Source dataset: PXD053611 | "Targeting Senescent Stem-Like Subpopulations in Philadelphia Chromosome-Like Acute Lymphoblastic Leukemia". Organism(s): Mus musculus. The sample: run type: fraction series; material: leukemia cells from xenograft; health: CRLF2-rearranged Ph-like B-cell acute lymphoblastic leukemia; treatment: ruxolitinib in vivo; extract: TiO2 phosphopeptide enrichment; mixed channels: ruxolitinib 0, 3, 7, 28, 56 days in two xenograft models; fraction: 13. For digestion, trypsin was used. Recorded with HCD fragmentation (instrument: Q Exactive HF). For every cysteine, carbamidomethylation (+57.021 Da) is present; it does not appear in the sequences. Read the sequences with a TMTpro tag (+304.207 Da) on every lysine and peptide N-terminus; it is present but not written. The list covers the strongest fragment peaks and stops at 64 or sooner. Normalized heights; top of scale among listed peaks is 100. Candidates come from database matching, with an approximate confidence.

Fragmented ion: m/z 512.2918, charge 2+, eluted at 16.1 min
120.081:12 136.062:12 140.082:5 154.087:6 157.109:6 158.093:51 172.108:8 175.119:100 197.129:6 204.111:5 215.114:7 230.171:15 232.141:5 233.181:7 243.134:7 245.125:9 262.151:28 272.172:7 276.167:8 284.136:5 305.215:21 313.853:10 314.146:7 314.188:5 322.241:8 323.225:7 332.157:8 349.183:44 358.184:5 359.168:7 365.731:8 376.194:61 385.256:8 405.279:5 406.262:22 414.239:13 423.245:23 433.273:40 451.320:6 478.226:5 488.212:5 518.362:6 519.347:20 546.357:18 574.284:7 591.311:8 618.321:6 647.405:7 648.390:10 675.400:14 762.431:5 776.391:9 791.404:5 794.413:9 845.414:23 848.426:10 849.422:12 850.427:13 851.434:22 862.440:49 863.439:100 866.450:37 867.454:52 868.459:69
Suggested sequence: TIEGSGR
How sure: 90%
Modifications: only the fixed ones
Chemical formula: C36[13C]7H75N11[15N]2O15
Calculated monoisotopic mass: 1022.5681 Da
Precursor error: +0.9 ppm
Share of listed intensity explained: 29%
Backbone bonds with an ion: 5 of 6
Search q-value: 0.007
Species: Mus musculus
Precursor neutral mass: 1022.569 Da
Annotated peaks: y1 = 175.119, y2 = 232.141, y4 = 376.194, y6 = 618.321, b1 = 406.262, b2 = 519.347, b3 = 648.390, y1-H2O = 157.109, y1-NH3 = 158.093, y2-NH3 = 215.114, y4-H2O = 358.184, y4-NH3 = 359.168, y5-NH3 = 488.212, whole tag = 305.215